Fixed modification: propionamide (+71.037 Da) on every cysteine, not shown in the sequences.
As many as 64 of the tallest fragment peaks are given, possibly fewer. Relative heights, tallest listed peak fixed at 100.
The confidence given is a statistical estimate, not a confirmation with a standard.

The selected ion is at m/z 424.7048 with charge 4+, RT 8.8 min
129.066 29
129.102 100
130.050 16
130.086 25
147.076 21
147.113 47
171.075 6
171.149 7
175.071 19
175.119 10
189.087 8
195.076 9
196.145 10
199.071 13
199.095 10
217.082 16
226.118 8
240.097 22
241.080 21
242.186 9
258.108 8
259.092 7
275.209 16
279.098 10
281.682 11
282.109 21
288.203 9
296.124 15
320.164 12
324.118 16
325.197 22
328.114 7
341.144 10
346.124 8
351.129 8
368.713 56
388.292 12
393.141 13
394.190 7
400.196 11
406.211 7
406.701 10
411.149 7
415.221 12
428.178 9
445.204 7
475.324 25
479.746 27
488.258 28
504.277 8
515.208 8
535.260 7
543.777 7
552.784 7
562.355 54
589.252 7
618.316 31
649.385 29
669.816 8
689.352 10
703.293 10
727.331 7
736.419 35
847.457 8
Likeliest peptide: NDKSEEEQSSSSLKK (99%)
Mass error: -3.4 ppm; Backbone bonds with an ion: 10 of 14; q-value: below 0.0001; Residues the ladder does not order: N1-K3, E7-Q8
Matched peaks:
129.066 29 unknown
129.102 100 y1-H2O
130.050 16 unknown
130.086 25 y1-NH3
147.076 21 internal SS-CO
147.113 47 y1
171.075 6 b3-NH3++
171.149 7 unknown
175.071 19 internal SS
175.119 10 unknown
189.087 8 internal SE-CO
195.076 9 unknown
196.145 10 unknown
199.071 13 internal SE-H2O
199.095 10 unknown
217.082 16 internal SE
226.118 8 unknown
240.097 22 internal EQ-H2O
241.080 21 internal EE-H2O
242.186 9 internal LK
258.108 8 internal EQ
259.092 7 internal EE
275.209 16 y2
279.098 10 unknown
281.682 11 y5++
282.109 21 unknown
288.203 9 unknown
296.124 15 unknown
320.164 12 unknown
324.118 16 unknown
325.197 22 y6++
328.114 7 internal SEE-H2O
341.144 10 b3-NH3
346.124 8 internal SEE
351.129 8 unknown
368.713 56 y7++
388.292 12 y3
393.141 13 unknown
394.190 7 unknown
400.196 11 unknown
406.211 7 unknown
406.701 10 unknown
411.149 7 unknown
415.221 12 unknown
428.178 9 b4-NH3
445.204 7 b4
475.324 25 y4
479.746 27 unknown
488.258 28 y9-H2O++
504.277 8 unknown
515.208 8 b9-H2O++
535.260 7 unknown
543.777 7 unknown
552.784 7 y10-H2O++
562.355 54 y5
589.252 7 unknown
618.316 31 unknown
649.385 29 y6
669.816 8 y12++
689.352 10 unknown
703.293 10 b6
727.331 7 unknown
736.419 35 y7
847.457 8 y8-NH3

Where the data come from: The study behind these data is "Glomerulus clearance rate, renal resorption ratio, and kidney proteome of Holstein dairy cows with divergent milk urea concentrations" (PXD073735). The sample material stems from Bos taurus. Sample conditions: strain: German Holstein; material: kidney cortex and medulla; medium: total mixed ration, 15% crude protein. Protein cleavage by trypsin. The instrument in this experiment was Q Exactive HF.